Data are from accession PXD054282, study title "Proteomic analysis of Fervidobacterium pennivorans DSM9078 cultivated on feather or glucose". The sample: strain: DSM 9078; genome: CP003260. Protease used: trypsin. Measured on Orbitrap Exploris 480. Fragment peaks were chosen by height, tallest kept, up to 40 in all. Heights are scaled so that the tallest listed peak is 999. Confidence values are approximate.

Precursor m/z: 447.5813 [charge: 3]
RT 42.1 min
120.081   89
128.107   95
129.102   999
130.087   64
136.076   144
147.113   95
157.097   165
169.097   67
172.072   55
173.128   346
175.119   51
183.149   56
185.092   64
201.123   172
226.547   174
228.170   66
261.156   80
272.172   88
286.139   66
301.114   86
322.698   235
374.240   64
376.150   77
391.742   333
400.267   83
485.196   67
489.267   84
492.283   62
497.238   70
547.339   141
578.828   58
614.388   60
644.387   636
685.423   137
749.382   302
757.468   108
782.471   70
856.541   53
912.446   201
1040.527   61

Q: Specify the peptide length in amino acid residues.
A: 12 residues in total.

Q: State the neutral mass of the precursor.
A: 1339.722 Da. Working: subtract the proton mass 1.00728 from the m/z, then multiply by 3.

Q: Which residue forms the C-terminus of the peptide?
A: Residue: arginine (R).

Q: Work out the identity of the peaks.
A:
- F immonium, 120.081
- a2, 157.097
- y1, 175.119
- b2, 185.092
- y2, 272.172
- internal GEV, 286.139
- internal NGE, 301.114
- y5++, 322.698
- y3, 400.267
- b5, 485.196
- internal PNGEV, 497.238
- y4, 547.339
- y10++, 578.828
- y5, 644.387
- y6, 757.468
- y7, 856.541

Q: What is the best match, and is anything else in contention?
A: {"SPNGEVLPFKPR": "near certain"}
Probable second peptide in the scan: VTVKYPYDLNK/3 at m/z 447.25, with y1 147.113, b2 201.123, y2 261.156, y3 374.240, y4 489.267, y6 749.382, y7 912.446